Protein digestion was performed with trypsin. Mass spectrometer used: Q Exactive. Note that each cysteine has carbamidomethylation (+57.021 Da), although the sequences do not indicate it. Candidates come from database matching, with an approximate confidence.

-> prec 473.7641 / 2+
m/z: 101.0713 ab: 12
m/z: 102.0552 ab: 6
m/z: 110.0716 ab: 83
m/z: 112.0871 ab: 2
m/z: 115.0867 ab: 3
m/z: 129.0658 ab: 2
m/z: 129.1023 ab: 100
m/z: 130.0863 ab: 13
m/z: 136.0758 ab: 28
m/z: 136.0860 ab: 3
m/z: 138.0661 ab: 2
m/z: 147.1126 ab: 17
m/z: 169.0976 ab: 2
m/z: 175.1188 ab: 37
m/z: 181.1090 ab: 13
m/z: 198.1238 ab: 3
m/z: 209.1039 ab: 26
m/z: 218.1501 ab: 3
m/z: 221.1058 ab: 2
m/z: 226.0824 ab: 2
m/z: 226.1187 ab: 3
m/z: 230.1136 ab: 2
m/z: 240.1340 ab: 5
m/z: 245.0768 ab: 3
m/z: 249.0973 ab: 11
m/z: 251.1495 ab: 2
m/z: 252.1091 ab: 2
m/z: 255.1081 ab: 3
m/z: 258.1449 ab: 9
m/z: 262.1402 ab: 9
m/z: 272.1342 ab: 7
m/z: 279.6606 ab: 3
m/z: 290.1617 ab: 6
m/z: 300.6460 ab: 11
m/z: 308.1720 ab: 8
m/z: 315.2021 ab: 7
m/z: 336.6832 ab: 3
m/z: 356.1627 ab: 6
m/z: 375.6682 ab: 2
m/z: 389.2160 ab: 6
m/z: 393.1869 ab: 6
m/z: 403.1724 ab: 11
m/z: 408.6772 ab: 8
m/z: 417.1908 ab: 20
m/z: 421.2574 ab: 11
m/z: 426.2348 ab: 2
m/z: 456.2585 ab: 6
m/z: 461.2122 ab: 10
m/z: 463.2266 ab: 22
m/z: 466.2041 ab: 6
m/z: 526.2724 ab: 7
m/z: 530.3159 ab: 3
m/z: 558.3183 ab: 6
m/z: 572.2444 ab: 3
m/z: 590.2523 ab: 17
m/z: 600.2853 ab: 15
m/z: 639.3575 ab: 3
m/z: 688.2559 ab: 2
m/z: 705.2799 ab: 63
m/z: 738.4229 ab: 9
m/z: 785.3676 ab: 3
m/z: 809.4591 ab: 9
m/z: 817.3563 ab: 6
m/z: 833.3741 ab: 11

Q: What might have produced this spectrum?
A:
1. HAVLHNQK | very strong, 99%

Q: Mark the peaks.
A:
101.0713 → immonium Q
110.0716 → immonium H
129.1023 → y1-H2O
130.0863 → y1-NH3
147.1126 → y1
181.1090 → a2
209.1039 → b2
258.1449 → y2-NH3
279.6606 → b5 2+
290.1617 → b3-H2O
308.1720 → b3
336.6832 → b6 2+
389.2160 → y3
421.2574 → b4
526.2724 → y4
558.3183 → b5
639.3575 → y5
738.4229 → y6
809.4591 → y7

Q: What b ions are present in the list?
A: b2, b3, b4, b5 and b6.

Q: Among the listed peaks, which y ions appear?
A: y1, y3, y4, y5, y6 and y7.

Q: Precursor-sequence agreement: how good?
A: Against the calculated m/z of 473.7645, the error is -0.8 ppm.